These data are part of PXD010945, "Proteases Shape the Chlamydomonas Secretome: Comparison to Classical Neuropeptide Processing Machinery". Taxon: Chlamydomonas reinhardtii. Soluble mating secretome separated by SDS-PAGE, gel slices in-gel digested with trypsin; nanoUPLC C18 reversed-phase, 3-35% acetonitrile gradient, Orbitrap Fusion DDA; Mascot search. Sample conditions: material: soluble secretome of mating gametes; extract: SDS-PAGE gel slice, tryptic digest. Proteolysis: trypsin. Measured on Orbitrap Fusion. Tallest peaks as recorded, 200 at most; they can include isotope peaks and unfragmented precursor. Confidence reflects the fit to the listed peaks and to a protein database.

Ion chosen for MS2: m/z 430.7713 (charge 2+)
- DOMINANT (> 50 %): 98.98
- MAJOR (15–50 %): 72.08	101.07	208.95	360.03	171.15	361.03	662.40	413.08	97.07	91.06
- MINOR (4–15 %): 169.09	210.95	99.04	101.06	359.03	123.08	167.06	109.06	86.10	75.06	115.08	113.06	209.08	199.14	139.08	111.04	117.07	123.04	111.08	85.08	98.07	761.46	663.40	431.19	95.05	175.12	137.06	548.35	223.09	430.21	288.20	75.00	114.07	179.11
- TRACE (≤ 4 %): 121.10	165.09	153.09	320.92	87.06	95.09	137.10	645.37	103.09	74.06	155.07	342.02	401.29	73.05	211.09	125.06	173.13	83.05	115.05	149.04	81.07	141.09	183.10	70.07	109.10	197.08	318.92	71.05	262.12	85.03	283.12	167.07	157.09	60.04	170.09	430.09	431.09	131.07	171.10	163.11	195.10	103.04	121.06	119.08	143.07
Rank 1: VVNFLLR
Certainty: 0.99
Other possibilities: nothing close
PTMs: none | Intensity explained: 20% | Bond coverage: 6 of 6 | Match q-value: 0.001 | From protein: Phosphodiesterase (CHLRE_13g603000v5, A0A2K3D180) | Position in protein: 155-161 | Taxon: Chlamydomonas reinhardtii | Precursor neutral mass: 859.528 Da | Stretches of unproven order: none
Ion assignments: 72.08 imm(V); 86.10 imm(L/I); 87.06 imm(N); 171.15 a2; 175.12 y1; 199.14 b2; 288.20 y2; 401.29 y3; 548.35 y4; 645.37 y5-NH3; 662.40 y5; 663.40 y5 isotope; 761.46 y6